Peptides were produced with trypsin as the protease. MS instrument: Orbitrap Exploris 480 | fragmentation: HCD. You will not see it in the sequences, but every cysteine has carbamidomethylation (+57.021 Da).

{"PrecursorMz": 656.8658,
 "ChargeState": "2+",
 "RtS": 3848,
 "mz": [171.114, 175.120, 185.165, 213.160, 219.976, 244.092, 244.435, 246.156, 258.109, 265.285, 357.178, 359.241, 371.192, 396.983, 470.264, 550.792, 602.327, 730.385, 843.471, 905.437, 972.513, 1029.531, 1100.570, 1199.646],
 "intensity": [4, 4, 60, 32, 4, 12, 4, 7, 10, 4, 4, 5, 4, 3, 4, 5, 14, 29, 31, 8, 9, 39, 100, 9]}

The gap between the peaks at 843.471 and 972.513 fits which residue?
Subtraction gives 129.042, which matches the residue mass of glutamate (E) (129.043).

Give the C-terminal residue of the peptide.
R, that is, arginine.

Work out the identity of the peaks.
175.120	y1+ +R
246.156	y2+ +A
359.241	y3+ +I
602.327	y5+ +NE
730.385	y6+ +Q
843.471	y7+ +I
972.513	y8+ +E
1029.531	y9+ +G
1100.570	y10+ +A
550.792	y10++
1199.646	y11+ +V
213.160	b2+ +IV
470.264	b5+ +AGE
185.165	a2+
171.114	int. VA
244.092	int. NE
258.109	int. AGE
357.178	int. NEI
371.192	int. EIQ

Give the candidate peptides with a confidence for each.
#1 IVAGEIQNEIAR - confident

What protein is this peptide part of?
C-1-tetrahydrofolate synthase, cytoplasmic (BV898_05062, A0A1W0X0L0, Hypsibius exemplaris), residues 100 to 111.

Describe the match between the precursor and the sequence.
The calculated value is m/z 656.8646, and the resulting error is +1.8 ppm.

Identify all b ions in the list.
b2 and b5.

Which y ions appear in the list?
y1, y2, y3, y5, y6, y7, y8, y9, y10 and y11.